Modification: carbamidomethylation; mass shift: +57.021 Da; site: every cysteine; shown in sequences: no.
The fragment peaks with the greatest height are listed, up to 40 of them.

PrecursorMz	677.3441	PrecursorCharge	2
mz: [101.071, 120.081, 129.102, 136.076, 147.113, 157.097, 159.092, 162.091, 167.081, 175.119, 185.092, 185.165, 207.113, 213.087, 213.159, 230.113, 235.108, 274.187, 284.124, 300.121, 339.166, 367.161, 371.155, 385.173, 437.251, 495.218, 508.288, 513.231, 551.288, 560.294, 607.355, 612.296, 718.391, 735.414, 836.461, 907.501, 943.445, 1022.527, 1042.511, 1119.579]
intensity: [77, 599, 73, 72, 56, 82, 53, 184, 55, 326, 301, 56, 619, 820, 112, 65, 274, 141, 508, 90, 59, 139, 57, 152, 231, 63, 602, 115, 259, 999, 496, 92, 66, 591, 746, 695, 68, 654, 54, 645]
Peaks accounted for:
101.071,imm Q
120.081,imm F
136.076,imm Y
157.097,int(SP-CO)
167.081,int(SP-H2O)
175.119,y1
185.092,int(SP)
207.113,a2
213.087,int(PD)
230.113,int(TQ)
235.108,b2
274.187,y2
284.124,int(PDA)
300.121,int(SPD)
371.155,int(SPDA)
385.173,int(PDAT)
437.251,y3
508.288,y4
513.231,int(PDATQ)
551.288,y10-H2O^2
560.294,y10^2
607.355,y5
612.296,int(PDATQV)
718.391,y6-NH3
735.414,y6
836.461,y7
907.501,y8
1022.527,y9
1119.579,y10
Leading candidate: FSPDATQVAYVR
ID confidence: 0.99
Mods: none; Elemental formula: C61H92N16O19; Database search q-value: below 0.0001; Protein's organism: Myxococcus xanthus; Stretches of unproven order: F1-S2

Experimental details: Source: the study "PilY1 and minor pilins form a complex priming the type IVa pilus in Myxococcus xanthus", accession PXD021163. The sample material stems from Myxococcus xanthus DK 1622. Sample conditions: strain: DK1622 derivative. Cleaved with trypsin. Run on Q Exactive.